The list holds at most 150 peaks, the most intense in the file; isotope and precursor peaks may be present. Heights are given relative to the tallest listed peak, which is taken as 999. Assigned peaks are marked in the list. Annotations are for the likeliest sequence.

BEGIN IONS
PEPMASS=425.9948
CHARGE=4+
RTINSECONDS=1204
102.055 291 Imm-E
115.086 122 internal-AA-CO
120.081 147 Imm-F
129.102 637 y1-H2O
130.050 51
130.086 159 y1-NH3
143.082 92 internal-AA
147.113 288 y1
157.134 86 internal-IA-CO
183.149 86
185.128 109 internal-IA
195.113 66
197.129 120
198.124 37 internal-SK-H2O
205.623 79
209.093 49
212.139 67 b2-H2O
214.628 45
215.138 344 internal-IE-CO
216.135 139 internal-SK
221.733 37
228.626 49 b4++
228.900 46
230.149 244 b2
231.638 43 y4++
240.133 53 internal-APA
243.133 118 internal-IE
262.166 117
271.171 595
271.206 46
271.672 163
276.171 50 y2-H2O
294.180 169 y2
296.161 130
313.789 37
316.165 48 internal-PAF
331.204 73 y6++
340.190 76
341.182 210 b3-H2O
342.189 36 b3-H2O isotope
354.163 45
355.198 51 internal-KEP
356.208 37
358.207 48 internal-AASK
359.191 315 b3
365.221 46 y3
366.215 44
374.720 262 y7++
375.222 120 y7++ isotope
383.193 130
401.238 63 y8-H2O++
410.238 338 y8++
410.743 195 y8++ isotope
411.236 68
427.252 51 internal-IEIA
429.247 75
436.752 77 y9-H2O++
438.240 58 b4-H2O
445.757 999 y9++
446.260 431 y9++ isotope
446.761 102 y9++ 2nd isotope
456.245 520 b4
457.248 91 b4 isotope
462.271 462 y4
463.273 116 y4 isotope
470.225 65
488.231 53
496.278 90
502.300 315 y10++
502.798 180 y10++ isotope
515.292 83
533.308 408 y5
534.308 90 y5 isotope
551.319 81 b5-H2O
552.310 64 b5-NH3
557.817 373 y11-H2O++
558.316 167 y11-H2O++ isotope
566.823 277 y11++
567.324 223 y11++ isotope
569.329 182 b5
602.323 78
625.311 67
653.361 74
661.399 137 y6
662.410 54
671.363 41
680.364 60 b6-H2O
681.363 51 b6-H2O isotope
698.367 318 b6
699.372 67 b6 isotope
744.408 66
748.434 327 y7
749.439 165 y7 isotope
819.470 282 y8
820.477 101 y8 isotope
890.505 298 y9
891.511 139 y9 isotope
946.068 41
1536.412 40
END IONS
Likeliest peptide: TKEPIEIAASKAPAFK
Confidence: 99%
Could also be: n/a
PTMs: none
Elemental formula: C78H129N19O23
Monoisotopic mass: 1699.9509 Da
Share of listed intensity explained: 81%
Cleavages seen: 14 of 15
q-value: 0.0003

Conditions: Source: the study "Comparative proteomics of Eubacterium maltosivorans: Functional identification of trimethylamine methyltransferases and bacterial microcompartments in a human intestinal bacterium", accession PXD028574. Species sampled: Eubacterium maltosivorans. Peptides were generated by digestion with trypsin. Spectra were recorded on Orbitrap Exploris 480 using HCD fragmentation.